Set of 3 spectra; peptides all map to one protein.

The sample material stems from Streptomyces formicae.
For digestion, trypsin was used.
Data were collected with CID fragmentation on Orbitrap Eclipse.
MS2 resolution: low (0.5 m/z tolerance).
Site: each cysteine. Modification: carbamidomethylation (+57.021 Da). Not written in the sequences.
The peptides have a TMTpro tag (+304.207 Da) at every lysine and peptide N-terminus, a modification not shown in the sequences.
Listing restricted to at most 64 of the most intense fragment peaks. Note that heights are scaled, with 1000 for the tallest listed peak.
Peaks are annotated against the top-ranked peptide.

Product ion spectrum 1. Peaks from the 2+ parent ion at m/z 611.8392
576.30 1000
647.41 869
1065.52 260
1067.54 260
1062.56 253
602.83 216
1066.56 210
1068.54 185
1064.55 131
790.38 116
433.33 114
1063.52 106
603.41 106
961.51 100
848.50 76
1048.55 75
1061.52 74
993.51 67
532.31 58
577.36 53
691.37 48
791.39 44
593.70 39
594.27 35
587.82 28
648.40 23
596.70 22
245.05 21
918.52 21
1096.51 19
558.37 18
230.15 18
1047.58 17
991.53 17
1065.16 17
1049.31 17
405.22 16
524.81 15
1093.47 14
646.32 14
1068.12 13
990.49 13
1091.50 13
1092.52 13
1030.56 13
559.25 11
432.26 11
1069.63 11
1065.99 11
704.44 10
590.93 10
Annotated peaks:
  576.30 y6
  691.37 y7 +D
  790.38 y8 +V
  433.33 b1 +Q
  532.31 b2 +V
  647.41 b3 +D
  791.39 b5 +GS
  848.50 b6 +G
  961.51 b7 +L
  1048.55 b8 +S
  245.05 y2-NH3
  602.83 precursor-H2O++
  577.36 y6 isotope
  648.40 b3 isotope
Proposed peptide: QVDGSGLSR
Confidence: secure, 99%

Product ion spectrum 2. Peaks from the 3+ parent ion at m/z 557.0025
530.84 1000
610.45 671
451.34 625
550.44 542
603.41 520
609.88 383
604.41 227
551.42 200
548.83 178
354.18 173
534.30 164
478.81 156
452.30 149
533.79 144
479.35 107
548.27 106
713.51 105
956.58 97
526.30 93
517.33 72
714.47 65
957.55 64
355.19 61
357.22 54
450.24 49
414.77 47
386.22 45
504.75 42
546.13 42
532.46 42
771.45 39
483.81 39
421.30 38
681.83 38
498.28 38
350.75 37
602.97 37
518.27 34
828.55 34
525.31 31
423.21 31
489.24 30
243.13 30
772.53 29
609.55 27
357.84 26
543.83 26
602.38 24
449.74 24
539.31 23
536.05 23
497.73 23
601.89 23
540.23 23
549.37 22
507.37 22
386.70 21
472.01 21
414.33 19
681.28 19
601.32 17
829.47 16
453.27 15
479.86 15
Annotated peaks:
  451.34 y1 +K
  550.44 y2 +V
  713.51 y3 +Y
  421.30 y4++ +Q
  534.30 y7++ +PAG
  603.41 b3 +NLA
  771.45 b5 +PA
  386.22 b5++
  828.55 b6 +G
  414.77 b6++
  956.58 b7 +Q
  478.81 b7++
  609.88 b9++ +YV
  452.30 y1 isotope
  551.42 y2 isotope
  604.41 b3 isotope
  829.47 b6 isotope
  957.55 b7 isotope
Proposed peptide: NLAPAGQYVK
Confidence: secure, 99%

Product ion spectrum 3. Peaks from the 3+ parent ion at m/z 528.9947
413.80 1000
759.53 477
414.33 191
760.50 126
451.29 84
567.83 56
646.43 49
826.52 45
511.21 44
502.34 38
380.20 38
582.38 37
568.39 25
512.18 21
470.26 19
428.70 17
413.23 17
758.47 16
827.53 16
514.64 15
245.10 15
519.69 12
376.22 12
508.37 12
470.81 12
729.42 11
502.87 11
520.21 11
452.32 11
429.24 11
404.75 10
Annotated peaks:
  451.29 y1 +K
  582.38 y2 +M
  826.52 y4 +PF
  413.80 y4++
  646.43 b3 +DLL
  759.53 b4 +I
  380.20 b4++
  502.34 b6++ +PF
  567.83 b7++ +M
  452.32 y1 isotope
  760.50 b4 isotope
  827.53 y4 isotope
Proposed peptide: DLLIPFMK
Confidence: secure, 99%

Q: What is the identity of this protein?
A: D-alanyl-D-alanine carboxypeptidase (KY5_3125c, A0A291Q9J2).

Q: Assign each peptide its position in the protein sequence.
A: DLLIPFMK (326-333), QVDGSGLSR (381-389), NLAPAGQYVK (391-400).

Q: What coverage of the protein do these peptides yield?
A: Of 530 residues, they cover 27 (5%).